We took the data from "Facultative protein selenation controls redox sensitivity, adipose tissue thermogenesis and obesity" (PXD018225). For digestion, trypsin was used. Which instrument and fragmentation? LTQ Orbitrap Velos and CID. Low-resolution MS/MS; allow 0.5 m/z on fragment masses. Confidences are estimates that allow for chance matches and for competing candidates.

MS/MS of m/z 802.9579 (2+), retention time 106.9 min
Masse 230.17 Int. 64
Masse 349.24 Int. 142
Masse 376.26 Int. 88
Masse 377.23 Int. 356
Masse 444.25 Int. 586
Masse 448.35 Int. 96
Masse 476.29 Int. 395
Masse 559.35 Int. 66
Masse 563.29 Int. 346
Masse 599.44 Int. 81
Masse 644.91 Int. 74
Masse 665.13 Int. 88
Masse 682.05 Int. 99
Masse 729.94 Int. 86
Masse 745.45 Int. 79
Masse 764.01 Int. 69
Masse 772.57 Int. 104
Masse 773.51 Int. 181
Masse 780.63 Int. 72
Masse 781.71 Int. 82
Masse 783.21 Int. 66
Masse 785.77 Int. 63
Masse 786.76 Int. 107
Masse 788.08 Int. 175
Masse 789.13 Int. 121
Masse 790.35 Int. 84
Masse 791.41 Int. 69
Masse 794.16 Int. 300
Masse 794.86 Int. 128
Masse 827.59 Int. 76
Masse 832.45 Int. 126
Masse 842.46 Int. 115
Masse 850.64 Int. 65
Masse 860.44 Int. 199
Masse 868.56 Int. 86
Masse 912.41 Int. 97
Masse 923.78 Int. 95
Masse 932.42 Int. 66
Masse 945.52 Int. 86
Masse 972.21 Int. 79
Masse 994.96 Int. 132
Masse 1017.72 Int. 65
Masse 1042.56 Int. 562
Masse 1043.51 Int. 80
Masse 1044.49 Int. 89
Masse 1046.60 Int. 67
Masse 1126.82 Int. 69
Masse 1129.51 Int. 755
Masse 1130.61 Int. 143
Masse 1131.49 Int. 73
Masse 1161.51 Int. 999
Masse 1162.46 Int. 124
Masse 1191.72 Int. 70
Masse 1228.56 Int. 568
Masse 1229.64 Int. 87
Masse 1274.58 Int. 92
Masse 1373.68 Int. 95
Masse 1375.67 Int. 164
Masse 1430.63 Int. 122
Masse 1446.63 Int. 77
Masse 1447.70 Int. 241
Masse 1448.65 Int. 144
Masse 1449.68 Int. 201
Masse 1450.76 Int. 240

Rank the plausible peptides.
[TMT6plex]-FVSPLSWDLVGR
Estimated confidence: 0.99

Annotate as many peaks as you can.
{"444.25": "y4", "559.35": "y5", "832.45": "y7", "945.52": "y8", "1042.56": "y9", "1129.51": "y10", "1228.56": "y11", "377.23": "b1", "476.29": "b2", "563.29": "b3", "773.51": "b5", "860.44": "b6", "1046.60": "b7", "1161.51": "b8", "1274.58": "b9", "1373.68": "b10", "1430.63": "b11", "842.46": "b6-H2O", "349.24": "a1", "448.35": "a2", "794.16": "prec-H2O 2+", "794.86": "prec-NH3 2+", "1043.51": "y9 13C", "1130.61": "y10 13C", "1162.46": "b8 13C", "1229.64": "y11 13C"}

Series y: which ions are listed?
y4, y5, y7, y8, y9, y10 and y11.

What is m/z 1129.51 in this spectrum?
m/z 1129.51 = y10; the last 10 residues (SPLSWDLVGR), charge 1+.